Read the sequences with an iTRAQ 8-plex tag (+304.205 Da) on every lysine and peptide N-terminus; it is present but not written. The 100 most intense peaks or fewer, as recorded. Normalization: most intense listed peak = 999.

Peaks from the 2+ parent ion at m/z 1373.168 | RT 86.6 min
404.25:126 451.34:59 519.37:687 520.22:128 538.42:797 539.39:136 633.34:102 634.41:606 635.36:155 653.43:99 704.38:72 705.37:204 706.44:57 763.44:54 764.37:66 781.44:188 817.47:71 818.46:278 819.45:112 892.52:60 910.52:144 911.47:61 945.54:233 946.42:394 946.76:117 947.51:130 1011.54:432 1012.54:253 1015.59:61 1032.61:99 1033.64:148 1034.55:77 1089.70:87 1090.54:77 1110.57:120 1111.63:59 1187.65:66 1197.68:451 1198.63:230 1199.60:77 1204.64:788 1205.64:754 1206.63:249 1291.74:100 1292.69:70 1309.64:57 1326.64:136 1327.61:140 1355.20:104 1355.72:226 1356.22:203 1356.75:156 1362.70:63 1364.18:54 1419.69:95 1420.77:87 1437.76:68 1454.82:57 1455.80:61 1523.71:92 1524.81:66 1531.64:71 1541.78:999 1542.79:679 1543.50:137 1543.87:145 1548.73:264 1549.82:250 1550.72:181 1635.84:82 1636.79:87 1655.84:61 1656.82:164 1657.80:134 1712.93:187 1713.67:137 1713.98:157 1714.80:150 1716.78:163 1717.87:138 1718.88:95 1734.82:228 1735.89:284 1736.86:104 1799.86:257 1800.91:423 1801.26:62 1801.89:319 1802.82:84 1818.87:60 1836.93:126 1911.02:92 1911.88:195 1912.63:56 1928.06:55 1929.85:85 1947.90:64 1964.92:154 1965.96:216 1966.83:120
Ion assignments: 1541.78 [y11] | 538.42 [y2] | 1204.64 [b9] | 1205.64 [b9 isotope] | 519.37 [b2] | 1542.79 [y11 isotope] | 1197.68 [y8] | 1011.54 [y6] | 1800.91 [y14] | 1735.89 [b14 isotope] | 1548.73 [b12] | 1012.54 [y6 isotope] | 1549.82 [b12 isotope] | 945.54 [b6] | 1198.63 [y8 isotope] | 1734.82 [b14] | 1965.96 [b16 isotope] | 1911.88 [y15-NH3] | 781.44 [y4] | 1656.82 [y12] | 1716.78 [b14-H2O] | 1964.92 [b16] | 910.52 [y5] | 1327.61 [y9 isotope] | 1326.64 [y9] | 539.39 [y2 isotope] | 1657.80 [y12 isotope] | 520.22 [b2 isotope] | 404.25 [b1] | 1110.57 [y7] | 633.34 [b3] | 1291.74 [b10] | 653.43 [y3] | 1032.61 [b7] | 1419.69 [b11] | 1089.70 [b8] | 1420.77 [b11 isotope] | 1636.79 [b13 isotope] | 1635.84 [b13] | 704.38 [b4] | 1531.64 [b12-NH3] | 817.47 [b5] | 1292.69 [b10 isotope] | 1437.76 [y10-NH3] | 1187.65 [b9-NH3] | 764.37 [y4-NH3] | 1947.90 [b16-NH3] | 1455.80 [y10 isotope] | 1015.59 [b7-NH3] | 911.47 [y5 isotope] | 892.52 [y5-H2O] | 1818.87 [b15-NH3] | 451.34 [y1] | 1111.63 [y7 isotope] | 1454.82 [y10] | 1309.64 [y9-NH3] | 763.44 [y4-H2O] | 1364.18 [precursor-H2O(2+)]
Putative peptide: VDNALQSGN[Deamidated]SQESVTEQDSK, 0.55 / VDN[Deamidated]ALQSGNSQESVTEQDSK, 0.30 / something unlisted, 0.15
Too few site-determining ions to place the modification firmly.
Observed mass: 2744.321 Da

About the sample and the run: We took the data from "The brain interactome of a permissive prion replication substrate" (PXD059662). Species sampled: Mus musculus. Experimental condition: material: brain; treatment: in vivo formaldehyde crosslinking (transcardiac perfusion); extract: anti-PrP immunoprecipitation eluate (HuM-D18 Fab), tryptic peptides. Enzyme used for proteolysis: trypsin. The mass spectrometer used was Orbitrap Fusion, with CID as the fragmentation method. Expect fragment mass errors of up to 0.5 m/z.